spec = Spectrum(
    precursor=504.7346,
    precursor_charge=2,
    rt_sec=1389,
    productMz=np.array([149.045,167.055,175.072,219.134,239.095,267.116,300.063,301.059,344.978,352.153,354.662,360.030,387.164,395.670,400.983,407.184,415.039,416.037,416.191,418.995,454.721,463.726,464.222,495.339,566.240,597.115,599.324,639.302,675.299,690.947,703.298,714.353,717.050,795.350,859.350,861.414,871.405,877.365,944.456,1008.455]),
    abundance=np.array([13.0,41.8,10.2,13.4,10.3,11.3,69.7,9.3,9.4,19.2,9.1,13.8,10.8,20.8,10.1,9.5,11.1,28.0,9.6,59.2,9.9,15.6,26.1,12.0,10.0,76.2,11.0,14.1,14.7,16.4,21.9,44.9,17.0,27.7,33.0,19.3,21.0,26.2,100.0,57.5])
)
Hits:
* M[Oxidation]FDRHSSL (0.99)
Modified residues: oxidation on M1
Precursor mass error: +5.1 ppm
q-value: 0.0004
Organism: Homo sapiens
Precursor neutral mass: 1007.455 Da
Order taken from the database: none
Peak annotations: {"219.13": "y2", "599.32": "y5", "714.35": "y6", "861.41": "y7", "566.24": "b4", "703.30": "b5", "352.15": "b5++", "395.67": "b6++", "877.37": "b7", "639.30": "b5-CH4SO", "859.35": "b7-H2O", "267.12": "a2", "675.30": "a5", "1008.46": "prec"}

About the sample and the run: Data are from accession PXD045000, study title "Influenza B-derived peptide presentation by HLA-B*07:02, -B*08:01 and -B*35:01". Organism: Homo sapiens. Sample conditions: strain: C1R.B*35:01; material: B-lymphoblastoid cells; genotype: transfected with HLA-B*35:01; treatment: uninfected; extract: HLA class I peptides immunopurified with W6/32 antibody; fraction: pool 4. Prep note: protease digestion skipped. The instrument was Q Exactive.